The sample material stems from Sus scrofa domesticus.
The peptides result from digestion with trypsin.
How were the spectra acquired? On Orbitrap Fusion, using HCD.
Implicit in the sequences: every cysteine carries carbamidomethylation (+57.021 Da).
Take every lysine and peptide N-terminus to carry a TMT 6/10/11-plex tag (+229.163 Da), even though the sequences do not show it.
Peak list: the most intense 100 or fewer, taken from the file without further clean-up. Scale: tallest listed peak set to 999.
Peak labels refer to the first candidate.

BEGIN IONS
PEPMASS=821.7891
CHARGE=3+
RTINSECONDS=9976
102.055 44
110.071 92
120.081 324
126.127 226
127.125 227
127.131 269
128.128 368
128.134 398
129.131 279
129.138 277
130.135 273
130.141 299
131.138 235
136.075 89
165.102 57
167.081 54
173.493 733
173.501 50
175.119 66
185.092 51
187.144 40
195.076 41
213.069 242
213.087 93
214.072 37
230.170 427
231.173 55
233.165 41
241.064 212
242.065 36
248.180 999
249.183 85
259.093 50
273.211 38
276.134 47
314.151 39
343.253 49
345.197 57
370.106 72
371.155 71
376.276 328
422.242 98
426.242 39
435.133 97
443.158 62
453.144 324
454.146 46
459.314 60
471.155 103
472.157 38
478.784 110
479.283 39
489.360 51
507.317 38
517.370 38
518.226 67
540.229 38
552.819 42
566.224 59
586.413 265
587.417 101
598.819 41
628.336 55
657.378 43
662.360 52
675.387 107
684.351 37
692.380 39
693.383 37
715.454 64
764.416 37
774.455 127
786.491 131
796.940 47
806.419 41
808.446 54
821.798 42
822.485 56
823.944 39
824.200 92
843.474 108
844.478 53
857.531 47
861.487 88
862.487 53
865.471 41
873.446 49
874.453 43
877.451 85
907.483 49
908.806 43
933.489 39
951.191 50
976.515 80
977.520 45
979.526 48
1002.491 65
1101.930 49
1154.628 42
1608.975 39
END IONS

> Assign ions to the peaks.
- y1 +K, 376.276
- y2 +L, 489.360
- y3 +P, 586.413
- y4 +E, 715.454
- y5 +A, 786.491
- y6 +A, 857.531
- b1 +I, 343.253
- b5, 675.387
- b6 +V, 774.455
- b7 +S, 861.487
- b5-18, 657.378
- b7-18, 843.474
- imm. E, 102.055
- whole tag, 230.170
- tag reporter, 126.127
- tag reporter, 127.125
- tag reporter, 127.131
- tag reporter, 128.128
- tag reporter, 128.134
- tag reporter, 129.131
- tag reporter, 129.138
- tag reporter, 130.135
- tag reporter, 130.141
- tag reporter, 131.138
- whole tag isotope, 231.173
- y3 isotope, 587.417
- b7-18 isotope, 844.478
- b7 isotope, 862.487

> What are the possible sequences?
ISSSAVSIEESSSLAAEPLK [near certain]

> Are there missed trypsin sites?
No missed sites.

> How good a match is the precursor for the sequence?
The theoretical m/z is 821.7913, which gives an error of -2.7 ppm.

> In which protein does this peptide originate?
Titin (A0A8D0P1X1), residues 3940 to 3959; number of other genes with the same peptide: 17.

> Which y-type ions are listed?
y1, y2, y3, y4, y5 and y6.